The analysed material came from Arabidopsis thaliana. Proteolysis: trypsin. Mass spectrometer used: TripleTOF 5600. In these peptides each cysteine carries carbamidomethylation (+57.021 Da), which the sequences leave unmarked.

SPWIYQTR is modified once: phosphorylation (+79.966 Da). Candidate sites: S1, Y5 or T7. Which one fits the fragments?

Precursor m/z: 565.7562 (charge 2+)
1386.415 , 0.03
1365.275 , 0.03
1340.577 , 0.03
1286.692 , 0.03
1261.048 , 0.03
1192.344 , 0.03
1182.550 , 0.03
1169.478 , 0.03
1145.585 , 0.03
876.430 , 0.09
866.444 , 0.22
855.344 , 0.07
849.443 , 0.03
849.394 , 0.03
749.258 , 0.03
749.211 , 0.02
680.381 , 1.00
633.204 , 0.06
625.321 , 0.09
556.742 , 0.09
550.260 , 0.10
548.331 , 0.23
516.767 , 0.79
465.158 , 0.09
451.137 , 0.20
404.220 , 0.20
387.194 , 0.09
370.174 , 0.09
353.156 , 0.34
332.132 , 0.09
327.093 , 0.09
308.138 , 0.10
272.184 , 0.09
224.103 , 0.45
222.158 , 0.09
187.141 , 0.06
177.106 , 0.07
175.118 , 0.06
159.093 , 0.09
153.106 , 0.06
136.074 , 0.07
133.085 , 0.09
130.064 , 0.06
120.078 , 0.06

Ion(s) b3 at 451.137, y5 at 680.381 and y6 at 866.444: match for S1, no match for Y5. It is S1, and not T7, that fits y3 at 404.220, y5 at 680.381 and y6 at 866.444. The site turns out to be S1: S[+79.9663]PWIYQTR.

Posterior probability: 0.99
Marked peaks:
y1 175.12
y3 404.22
y5 680.38
y6 866.44
b3 451.14
b6 855.34
y3-NH3 387.19
y4-NH3 550.26
b3-H3PO4 353.16
prec-H3PO4^2 516.77
prec-H2O^2 556.74
immonium Y 136.07
immonium W 159.09